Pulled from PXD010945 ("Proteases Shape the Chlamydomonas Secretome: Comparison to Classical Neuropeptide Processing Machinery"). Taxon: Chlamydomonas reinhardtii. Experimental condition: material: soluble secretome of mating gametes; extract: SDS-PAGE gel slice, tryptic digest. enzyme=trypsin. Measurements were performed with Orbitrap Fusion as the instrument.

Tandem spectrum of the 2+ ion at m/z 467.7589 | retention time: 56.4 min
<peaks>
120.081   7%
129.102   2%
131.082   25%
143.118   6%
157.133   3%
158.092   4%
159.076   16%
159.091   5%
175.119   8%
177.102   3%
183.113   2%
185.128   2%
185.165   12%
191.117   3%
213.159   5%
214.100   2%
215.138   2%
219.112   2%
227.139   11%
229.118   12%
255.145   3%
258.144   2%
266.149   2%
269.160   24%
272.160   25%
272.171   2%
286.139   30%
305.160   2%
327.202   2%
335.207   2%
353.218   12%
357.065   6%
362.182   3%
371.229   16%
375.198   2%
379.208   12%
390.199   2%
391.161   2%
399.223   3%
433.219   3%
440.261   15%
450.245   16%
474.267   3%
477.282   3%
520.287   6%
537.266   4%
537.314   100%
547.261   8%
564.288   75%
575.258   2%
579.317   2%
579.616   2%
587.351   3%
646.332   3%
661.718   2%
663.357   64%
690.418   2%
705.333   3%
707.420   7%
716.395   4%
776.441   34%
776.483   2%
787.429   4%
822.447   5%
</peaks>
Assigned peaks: [(175.12, "y1"), (379.21, "y3"), (450.25, "y4"), (564.29, "y5"), (663.36, "y6"), (776.44, "y7"), (159.08, "b2"), (272.16, "b3"), (371.23, "b4"), (158.09, "y1-NH3"), (305.16, "y2-NH3"), (362.18, "y3-NH3"), (433.22, "y4-NH3"), (547.26, "y5-NH3"), (646.33, "y6-NH3"), (353.22, "b4-H2O"), (131.08, "a2"), (157.13, "int. AL-CO"), (185.13, "int. AL"), (185.17, "int. LV-CO"), (213.16, "int. LV"), (327.20, "int. LVN"), (120.08, "imm(F)")]
Top candidate: SALVNAGFR
Probability correct: 99%
Alternatives: none found
Elemental formula: C41H67N13O12; Error: +0.0 ppm; Share of listed intensity explained: 54%; Bond coverage: 6 of 8; Species: Chlamydomonas reinhardtii; Measured neutral mass: 933.503 Da